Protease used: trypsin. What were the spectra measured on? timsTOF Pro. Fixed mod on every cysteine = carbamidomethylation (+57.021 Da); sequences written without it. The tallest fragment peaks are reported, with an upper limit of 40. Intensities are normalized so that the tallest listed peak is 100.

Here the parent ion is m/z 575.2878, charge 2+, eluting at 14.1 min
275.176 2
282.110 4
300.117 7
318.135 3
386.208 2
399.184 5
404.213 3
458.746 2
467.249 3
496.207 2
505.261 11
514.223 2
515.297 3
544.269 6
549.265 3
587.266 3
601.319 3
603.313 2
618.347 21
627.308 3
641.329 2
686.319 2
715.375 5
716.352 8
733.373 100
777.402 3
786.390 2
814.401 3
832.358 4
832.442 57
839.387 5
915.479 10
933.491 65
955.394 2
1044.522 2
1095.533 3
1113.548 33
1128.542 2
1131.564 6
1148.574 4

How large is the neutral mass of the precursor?
Neutral mass: 1148.561 Da; formula: (m/z − 1.00728) × 2.

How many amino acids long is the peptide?
Its length is 10 residues.

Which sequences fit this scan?
  DTTVDLTEQK - 0.99

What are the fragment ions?
275.176 y2, 300.117 b3-H2O, 386.208 y3-H2O, 399.184 b4-H2O, 404.213 y3, 467.249 y8 2+, 505.261 y4, 601.319 y5-NH3, 618.347 y5, 716.352 y6-NH3, 733.373 y6, 832.442 y7, 915.479 y8-H2O, 933.491 y8

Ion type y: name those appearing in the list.
y2, y3, y4, y5, y6, y7 and y8.

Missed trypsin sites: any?
None present.